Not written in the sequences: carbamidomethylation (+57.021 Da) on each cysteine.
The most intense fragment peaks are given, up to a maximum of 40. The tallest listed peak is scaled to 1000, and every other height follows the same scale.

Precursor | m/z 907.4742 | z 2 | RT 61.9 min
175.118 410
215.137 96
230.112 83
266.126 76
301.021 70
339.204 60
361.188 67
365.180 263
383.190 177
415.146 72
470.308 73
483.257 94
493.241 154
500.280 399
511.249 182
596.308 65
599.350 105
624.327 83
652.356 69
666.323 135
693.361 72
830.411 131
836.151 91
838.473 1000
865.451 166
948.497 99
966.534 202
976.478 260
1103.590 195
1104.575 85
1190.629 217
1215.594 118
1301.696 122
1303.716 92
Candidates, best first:
1) (pyro)-QGITQLSHQPAAVPLDR (99%)
Calculated mass: 1812.9482 Da
Precursor mass error: -7.9 ppm
Matched intensity: 79%
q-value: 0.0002
From protein: Predicted DNA-binding protein ribbon-helix-helix domain-containing protein (NITMOv2_3054, A0A0K2GES8)
Residues: 36-52
Precursor neutral mass: 1812.934 Da
Order not shown by the fragments: Q1-T4, P10-A12, P14-D16
Fragment matches: y1 = 175.118, int IT = 215.137, int TQ = 230.112, int HQ = 266.126, b4-H2O = 365.180, b4 = 383.190, y4-NH3 = 483.257, b5-H2O = 493.241, y4 = 500.280, b5 = 511.249, y5 = 599.350, b6 = 624.327, y12++ = 652.356, b8-H2O = 830.411, y8 = 838.473, y9 = 966.534, b9 = 976.478, y10 = 1103.590, y11 = 1190.629, b12 = 1215.594, y12 = 1303.716

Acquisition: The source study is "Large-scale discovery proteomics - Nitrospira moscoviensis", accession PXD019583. The sample was obtained from Nitrospira moscoviensis. The sample: run type: fraction series; strain: M-1; genome: NZ_CP011801.1; material: cells; medium: NOB mineral salts medium with nitrite; setting: membrane bioreactor, steady state; extract: soluble protein fraction, high pH reversed-phase fractionated; fraction: high pH fraction 5. The peptides result from digestion with trypsin. The mass spectrometer used for acquisition was Q Exactive.